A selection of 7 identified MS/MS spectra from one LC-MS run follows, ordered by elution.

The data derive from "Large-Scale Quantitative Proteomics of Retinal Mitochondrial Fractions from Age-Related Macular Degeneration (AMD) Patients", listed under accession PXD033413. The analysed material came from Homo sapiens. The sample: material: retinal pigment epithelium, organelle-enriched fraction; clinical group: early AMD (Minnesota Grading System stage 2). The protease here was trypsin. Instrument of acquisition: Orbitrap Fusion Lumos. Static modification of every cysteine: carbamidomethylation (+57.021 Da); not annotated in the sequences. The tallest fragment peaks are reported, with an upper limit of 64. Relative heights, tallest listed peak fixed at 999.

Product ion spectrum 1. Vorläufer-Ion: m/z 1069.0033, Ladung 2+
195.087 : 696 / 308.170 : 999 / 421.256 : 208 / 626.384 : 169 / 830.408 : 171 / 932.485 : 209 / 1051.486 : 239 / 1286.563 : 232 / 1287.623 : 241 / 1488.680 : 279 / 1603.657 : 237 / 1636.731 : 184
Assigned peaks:
ion	m/z
b3	308.17
b2	195.09
y14	1603.66
y11	1286.56
b4	421.26
Candidate peptides: {"GHLLLDSDERPSPEEEEGK": "90%"}
Formula: C89H141N25O36 | Precursor error: -2.4 ppm | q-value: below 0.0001 | Organism: Homo sapiens | Neutral mass: 2135.992 Da

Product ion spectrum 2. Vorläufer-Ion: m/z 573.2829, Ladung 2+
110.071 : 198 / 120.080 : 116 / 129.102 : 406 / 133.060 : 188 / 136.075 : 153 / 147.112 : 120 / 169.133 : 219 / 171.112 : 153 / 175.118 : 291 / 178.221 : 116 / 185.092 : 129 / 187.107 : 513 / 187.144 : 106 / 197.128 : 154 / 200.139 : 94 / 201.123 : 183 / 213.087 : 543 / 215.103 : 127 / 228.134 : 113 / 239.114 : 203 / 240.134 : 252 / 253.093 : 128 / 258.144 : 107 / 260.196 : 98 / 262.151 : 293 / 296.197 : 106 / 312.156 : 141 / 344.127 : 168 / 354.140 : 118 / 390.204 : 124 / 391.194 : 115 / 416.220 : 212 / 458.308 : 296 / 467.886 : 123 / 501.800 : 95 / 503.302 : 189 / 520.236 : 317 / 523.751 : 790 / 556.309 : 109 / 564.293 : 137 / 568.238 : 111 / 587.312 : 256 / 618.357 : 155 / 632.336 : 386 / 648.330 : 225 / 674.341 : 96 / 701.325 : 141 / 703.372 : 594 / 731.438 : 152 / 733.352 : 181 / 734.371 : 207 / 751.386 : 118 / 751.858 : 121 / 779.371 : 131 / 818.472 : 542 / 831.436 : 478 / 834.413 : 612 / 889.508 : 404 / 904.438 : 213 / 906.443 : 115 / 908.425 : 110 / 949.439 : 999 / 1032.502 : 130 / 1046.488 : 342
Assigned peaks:
ion	m/z
y8	949.44
y9²⁺	523.75
y7	834.41
y6	703.37
y5	632.34
y9	1046.49
y2	262.15
y1	175.12
a2	169.13
int(PDM)	344.13
b2	197.13
b3	312.16
Candidate peptides: {"VPDMAEIQSR": "99%"}
Formula: C47H80N14O17S | Precursor error: -3.0 ppm | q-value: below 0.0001 | Organism: Homo sapiens | Neutral mass: 1144.551 Da

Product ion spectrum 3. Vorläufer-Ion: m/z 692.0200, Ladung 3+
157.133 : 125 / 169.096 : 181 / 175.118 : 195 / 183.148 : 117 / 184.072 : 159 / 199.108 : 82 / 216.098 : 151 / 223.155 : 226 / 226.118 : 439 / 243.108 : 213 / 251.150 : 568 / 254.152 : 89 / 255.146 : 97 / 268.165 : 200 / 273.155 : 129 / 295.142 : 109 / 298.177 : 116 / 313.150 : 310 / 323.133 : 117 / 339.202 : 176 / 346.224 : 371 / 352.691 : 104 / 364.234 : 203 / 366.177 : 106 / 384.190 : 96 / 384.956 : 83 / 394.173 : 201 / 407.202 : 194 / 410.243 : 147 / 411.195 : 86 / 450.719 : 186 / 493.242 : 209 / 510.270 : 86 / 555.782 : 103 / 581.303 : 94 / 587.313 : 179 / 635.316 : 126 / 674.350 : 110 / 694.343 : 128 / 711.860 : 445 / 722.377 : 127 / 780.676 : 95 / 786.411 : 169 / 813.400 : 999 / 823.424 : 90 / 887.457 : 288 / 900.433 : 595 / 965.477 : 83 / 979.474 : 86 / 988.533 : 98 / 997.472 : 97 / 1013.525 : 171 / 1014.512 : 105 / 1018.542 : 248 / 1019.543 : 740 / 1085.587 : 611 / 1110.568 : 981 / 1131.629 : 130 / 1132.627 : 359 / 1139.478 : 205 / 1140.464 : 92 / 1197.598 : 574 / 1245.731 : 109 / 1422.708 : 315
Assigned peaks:
ion	m/z
y7	813.40
y10	1110.57
y8	900.43
y11	1197.60
y13²⁺	711.86
int(PQ)	226.12
y13	1422.71
int(PQS)	313.15
b3	243.11
b6-NH3	493.24
b5-NH3	394.17
int(PAV)	268.17
y1	175.12
y7²⁺	407.20
y8²⁺	450.72
int(PA)	169.10
y5	587.31
int(PAVA)	339.20
y9	1013.53
int(QS)	216.10
b8-NH3	635.32
b4-NH3	323.13
int(SPL)	298.18
int(PQS-H2O)	295.14
y10²⁺	555.78
int(APQS)	384.19
b7	581.30
y16-H2O²⁺	823.42
b5	411.20
b6	510.27
Candidate peptides: {"AGNPAVAAPQSPLSPEGAHFR": "99%"}
Formula: C91H140N28O28 | Precursor error: -0.5 ppm | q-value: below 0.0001 | Neutral mass: 2073.038 Da

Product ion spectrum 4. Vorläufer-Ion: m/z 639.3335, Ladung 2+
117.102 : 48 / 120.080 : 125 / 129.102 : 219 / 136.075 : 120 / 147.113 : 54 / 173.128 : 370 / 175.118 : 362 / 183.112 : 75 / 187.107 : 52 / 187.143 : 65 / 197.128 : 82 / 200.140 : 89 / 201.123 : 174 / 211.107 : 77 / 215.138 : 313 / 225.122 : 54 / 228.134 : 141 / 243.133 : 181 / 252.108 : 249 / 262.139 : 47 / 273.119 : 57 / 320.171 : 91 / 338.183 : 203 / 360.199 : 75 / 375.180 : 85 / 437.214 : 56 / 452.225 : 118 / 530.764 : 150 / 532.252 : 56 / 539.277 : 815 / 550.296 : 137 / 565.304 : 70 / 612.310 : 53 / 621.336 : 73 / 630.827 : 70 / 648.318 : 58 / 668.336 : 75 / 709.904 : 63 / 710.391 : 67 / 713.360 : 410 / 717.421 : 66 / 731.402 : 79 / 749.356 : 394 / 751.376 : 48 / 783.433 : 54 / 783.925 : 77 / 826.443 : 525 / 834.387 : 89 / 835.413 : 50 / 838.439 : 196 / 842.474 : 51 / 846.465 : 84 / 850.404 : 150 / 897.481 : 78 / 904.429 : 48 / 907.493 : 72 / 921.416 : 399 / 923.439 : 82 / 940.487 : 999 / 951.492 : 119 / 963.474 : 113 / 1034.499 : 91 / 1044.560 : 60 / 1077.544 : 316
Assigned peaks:
ion	m/z
y7	940.49
y8²⁺	539.28
y6	826.44
y5	713.36
a2	173.13
y1	175.12
y8	1077.54
int(HN)	252.11
b3	338.18
b2	201.12
y8-NH3²⁺	530.76
int(NL)	228.13
y4	550.30
F immonium	120.08
Y immonium	136.08
b4	452.23
b3-H2O	320.17
int(NL-CO)	200.14
b2-H2O	183.11
precursor-NH3²⁺	630.83
b5	565.30
y2-NH3	273.12
y3	437.21
Candidate peptides: {"TVHNLYLFDR": "99%"}
Formula: C59H88N16O16 | Precursor error: -3.1 ppm | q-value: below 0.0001 | Organism: Homo sapiens | Neutral mass: 1276.652 Da

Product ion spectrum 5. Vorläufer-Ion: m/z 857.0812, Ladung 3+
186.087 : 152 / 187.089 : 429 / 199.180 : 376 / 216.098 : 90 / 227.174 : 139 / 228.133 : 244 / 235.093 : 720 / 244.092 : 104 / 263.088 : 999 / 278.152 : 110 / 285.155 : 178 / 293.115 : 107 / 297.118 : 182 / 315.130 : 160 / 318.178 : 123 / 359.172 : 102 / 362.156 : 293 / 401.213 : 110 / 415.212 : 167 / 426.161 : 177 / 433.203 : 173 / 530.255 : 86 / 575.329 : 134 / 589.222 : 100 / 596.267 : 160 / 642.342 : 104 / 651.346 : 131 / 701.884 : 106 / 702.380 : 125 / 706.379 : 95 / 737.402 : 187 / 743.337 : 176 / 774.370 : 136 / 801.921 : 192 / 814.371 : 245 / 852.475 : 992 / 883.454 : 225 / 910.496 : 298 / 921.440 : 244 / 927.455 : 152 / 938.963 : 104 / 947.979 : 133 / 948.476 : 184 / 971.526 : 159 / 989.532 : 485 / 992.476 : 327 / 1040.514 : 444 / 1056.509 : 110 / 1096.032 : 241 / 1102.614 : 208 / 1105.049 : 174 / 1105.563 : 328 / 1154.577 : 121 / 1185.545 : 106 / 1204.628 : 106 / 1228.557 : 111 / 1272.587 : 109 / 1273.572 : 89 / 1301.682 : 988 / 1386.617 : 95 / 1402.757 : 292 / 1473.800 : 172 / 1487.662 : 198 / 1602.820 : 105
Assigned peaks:
ion	m/z
b2	263.09
y7	852.48
a2	235.09
y8	989.53
y19²⁺	1040.51
b3	362.16
y13	1402.76
int(VQ)	228.13
y20-NH3²⁺	1096.03
y16²⁺	883.45
y9	1102.61
y15²⁺	801.92
y14²⁺	737.40
y17²⁺ isotope	948.48
int(GQE-H2O)	297.12
y14	1473.80
y3	415.21
int(GQE)	315.13
int(QG)	186.09
int(PLNLH)	575.33
y17²⁺	947.98
y13²⁺ isotope	702.38
y2	278.15
int(EY)	293.12
y13²⁺	701.88
y17-H2O²⁺	938.96
y5	642.34
int(MVQ)	359.17
Candidate peptides: {"MMVQGQEYEAGGSVIHPLNLHMK": "99%"}
Formula: C111H177N31O33S3 | Precursor error: -2.7 ppm | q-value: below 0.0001 | Organism: Homo sapiens | Neutral mass: 2568.222 Da
Looks chimeric with: VANEPVLAFTQGSPER, 2+, precursor 857.94. Ions: b3 285.16, y3 401.21, y7 774.37, y8 921.44, y9 992.48, y10 1105.56, y11 1204.63, y12 1301.68

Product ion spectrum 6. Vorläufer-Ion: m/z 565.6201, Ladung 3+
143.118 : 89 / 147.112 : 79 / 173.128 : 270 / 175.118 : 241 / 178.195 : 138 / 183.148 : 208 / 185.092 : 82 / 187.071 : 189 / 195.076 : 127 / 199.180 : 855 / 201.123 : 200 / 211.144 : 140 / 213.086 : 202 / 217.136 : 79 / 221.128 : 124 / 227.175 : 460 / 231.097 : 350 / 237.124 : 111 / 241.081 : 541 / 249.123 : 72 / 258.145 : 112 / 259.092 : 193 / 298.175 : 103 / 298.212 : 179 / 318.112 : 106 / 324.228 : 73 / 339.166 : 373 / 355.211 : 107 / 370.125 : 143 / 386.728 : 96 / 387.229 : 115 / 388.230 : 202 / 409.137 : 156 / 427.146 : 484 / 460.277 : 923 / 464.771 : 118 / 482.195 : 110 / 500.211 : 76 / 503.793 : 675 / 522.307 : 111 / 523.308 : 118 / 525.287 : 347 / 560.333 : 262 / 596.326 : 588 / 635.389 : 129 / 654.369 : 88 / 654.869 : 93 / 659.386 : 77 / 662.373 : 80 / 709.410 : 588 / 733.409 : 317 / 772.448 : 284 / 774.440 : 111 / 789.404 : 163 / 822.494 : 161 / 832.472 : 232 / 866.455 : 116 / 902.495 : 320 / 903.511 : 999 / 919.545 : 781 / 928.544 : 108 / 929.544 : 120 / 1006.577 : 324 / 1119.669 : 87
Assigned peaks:
ion	m/z
y9²⁺	460.28
int(IL-CO)	199.18
y9	919.55
y10²⁺	503.79
y7	709.41
y6	596.33
b2-H2O	241.08
b4-H2O	427.15
int(IL)	227.18
a2	231.10
y5	525.29
y10	1006.58
int(LS-CO)	173.13
y11²⁺	560.33
y1	175.12
int(PI-CO)	183.15
y4	388.23
int(LS)	201.12
b2	259.09
int(EG)	187.07
int(ILA)	298.21
y8	822.49
b3-H2O	370.13
int(PI)	211.14
y7²⁺	355.21
int(EGM)	318.11
int(LSP)	298.18
y13²⁺ isotope	654.87
y13²⁺	654.37
y11	1119.67
int(SP)	185.09
int(PIL)	324.23
Candidate peptides: {"EEEGMLSPILAHGGVR": "99%"}
Formula: C72H119N21O24S | Precursor error: -4.3 ppm | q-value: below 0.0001 | Organism: Homo sapiens | Neutral mass: 1693.838 Da

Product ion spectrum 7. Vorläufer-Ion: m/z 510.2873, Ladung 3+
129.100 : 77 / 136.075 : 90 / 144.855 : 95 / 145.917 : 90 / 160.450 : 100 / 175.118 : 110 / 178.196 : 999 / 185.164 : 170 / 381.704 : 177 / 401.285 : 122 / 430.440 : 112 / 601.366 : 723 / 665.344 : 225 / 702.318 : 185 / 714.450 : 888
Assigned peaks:
ion	m/z
y6	714.45
y5	601.37
b7	702.32
a2	185.16
y3	401.29
y1	175.12
Candidate peptides: {"IVSCGNAIIAELLR": "90%"}
Formula: C66H117N19O20S | Precursor error: -2.8 ppm | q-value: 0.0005 | Organism: Homo sapiens | Neutral mass: 1527.840 Da